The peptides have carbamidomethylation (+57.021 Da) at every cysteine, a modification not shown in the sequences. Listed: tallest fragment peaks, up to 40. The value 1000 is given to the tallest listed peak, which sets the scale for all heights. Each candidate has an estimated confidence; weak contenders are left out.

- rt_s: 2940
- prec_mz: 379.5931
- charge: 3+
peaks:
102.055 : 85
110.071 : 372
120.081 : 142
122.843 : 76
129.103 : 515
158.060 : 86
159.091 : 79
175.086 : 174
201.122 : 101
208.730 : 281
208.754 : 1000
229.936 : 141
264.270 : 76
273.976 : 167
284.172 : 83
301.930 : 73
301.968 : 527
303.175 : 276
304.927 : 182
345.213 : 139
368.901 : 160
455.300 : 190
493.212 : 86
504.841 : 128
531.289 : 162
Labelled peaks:
455.300,y8++
504.841,y9++
Ranked matches:
1. KVIAALLRPR (prob. 60%)
2. something else (prob. 40%)

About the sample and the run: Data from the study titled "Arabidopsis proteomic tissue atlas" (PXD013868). The sample under study is from Arabidopsis thaliana. Protein digestion was performed with trypsin. Mass spectrometer Q Exactive HF, fragmentation HCD.